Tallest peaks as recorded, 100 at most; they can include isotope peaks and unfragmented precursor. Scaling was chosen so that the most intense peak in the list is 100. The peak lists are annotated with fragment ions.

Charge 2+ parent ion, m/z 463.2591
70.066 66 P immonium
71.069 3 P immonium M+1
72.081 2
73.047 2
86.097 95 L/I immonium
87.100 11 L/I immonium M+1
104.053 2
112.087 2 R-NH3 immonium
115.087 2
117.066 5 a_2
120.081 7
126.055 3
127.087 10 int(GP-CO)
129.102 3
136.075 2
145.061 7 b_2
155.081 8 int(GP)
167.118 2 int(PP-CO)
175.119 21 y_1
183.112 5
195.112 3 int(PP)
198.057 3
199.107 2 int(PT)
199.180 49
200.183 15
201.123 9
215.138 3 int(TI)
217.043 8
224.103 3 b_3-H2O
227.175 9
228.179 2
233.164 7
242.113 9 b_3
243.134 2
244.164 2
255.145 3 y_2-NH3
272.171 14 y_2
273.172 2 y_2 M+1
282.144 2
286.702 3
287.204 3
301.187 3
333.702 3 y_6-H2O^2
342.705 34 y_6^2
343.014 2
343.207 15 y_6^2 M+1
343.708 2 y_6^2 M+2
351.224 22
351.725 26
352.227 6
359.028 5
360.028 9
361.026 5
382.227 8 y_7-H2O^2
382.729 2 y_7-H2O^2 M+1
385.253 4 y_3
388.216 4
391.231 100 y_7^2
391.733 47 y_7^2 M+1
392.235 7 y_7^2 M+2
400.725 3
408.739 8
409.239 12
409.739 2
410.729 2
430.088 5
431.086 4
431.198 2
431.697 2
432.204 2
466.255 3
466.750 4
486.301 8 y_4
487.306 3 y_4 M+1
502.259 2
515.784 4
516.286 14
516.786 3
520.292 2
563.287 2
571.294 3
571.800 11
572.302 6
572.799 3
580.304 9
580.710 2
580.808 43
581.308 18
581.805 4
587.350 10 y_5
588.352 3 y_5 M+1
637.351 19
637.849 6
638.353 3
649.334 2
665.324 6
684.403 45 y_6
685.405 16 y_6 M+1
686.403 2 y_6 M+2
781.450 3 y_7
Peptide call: SGPPTTIPR 99%
Chemical formula: C40H68N12O13 | Explained intensity: 57% | Source protein: 2-oxoglutarate dehydrogenase-like, mitochondrial (Ogdhl, E9Q7L0) | Residues: 34-42 | Measured neutral mass: 924.504 Da | Peptide ends: one end was not made by the enzyme | Order not shown by the fragments: S1-G2

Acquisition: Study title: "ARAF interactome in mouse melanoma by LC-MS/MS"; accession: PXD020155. The sample under study is from Mus musculus. For digestion, trypsin was used. The instrument in this experiment was Q Exactive HF-X; ions were fragmented by HCD.